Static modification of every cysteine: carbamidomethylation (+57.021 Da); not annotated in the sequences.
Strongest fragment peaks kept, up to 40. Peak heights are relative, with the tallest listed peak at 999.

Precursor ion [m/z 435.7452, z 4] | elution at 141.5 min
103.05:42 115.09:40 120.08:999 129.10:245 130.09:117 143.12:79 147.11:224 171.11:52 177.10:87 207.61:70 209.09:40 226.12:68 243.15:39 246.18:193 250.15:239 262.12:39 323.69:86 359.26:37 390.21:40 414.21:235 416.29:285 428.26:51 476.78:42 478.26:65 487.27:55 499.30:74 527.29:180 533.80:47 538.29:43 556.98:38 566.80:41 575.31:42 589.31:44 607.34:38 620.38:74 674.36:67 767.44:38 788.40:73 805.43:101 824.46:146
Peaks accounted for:
mz,ion
147.11,y1 +K
246.18,y2 +V
359.26,y3 +L
416.29,y4 +G
620.38,y6 +GF
767.44,y7 +F
824.46,y8 +G
476.78,y9++ +K
533.80,y10++ +N
607.34,y11++ +F
556.98,y15+++
414.21,b4
207.61,b4++
527.29,b5 +I
674.36,b6 +F
788.40,b7 +N
487.27,b9++ +KG
589.31,b11++ +FG
129.10,y1-H2O
130.09,y1-NH3
478.26,b9-H2O++
115.09,a2
499.30,a5
143.12,internal-GL-CO
171.11,internal-GL
243.15,internal-NK
262.12,internal-FN
390.21,internal-FNK
120.08,imm F
ID: AARDIFNKGFGFGLVK (very strong)
Modifications: none | Theoretical neutral mass: 1738.9519 Da | Intensity explained: 81% | Bonds covered: 13 of 15 | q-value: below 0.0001 | Protein match: Non-selective voltage-gated ion channel VDAC2 (VDAC2, P45880) | Protein positions: 24-39 | Protein's organism: Homo sapiens | Precursor neutral mass: 1738.952 Da | Residues whose order the peaks leave open: A2-D4

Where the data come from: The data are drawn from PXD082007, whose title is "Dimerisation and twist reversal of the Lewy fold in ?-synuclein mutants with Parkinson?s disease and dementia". Sample species: Homo sapiens. Sample conditions: material: brain; extract: sarkosyl-insoluble fraction; clinical group: Parkinson's disease; method: label-free LC-MS/MS, Q Exactive Plus. Proteins were cut into peptides with trypsin. The fragmentation method was HCD.